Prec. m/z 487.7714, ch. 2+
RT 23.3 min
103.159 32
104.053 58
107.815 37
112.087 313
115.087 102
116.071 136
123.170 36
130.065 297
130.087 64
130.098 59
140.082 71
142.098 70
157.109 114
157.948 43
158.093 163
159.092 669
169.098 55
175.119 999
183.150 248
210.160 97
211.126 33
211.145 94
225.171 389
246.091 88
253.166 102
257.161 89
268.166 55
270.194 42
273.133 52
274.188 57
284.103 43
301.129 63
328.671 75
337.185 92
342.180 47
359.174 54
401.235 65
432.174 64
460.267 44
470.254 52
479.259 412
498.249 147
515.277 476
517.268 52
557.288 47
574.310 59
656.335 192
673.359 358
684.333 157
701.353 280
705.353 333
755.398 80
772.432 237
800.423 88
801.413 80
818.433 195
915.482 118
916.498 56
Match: RLMGGWVR - 99%
Bond coverage: 6 of 7
Precursor neutral mass: 973.528 Da
Explained peaks:
y1+: 175.119
imm(W): 159.092
b5+: 515.277
precursor-NH3++: 479.259
a6+: 673.359
y6+: 705.353
imm(R-NH3): 112.087
b6+: 701.353
a7+: 772.432
y7+: 818.433
y1-NH3+: 158.093
b6-NH3+: 684.333
b5-NH3+: 498.249
y1-H2O+: 157.109
b2-NH3+: 253.166
y2-NH3+: 257.161
internal-MGG: 246.091
b7+: 800.423
y7-NH3+: 801.413
b3+: 401.235
internal-MGGW: 432.174
internal-GGW: 301.129
y5+: 574.310
imm(M): 104.053
y2+: 274.188
internal-LMGG: 359.174
b6-H2O++: 342.180
y5-NH3+: 557.288
y3+: 460.267
b2+: 270.194

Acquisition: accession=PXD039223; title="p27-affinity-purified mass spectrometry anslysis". Sample details: organism: Homo sapiens; strain: HEK293T; material: cells; genotype: overexpression of Flag-tagged p27 (CDKN1B); treatment: anti-Flag (p27) immunoprecipitation; extract: immunoprecipitate. Proteolytic enzyme: trypsin. Acquisition details: instrument Q Exactive HF, fragmentation HCD.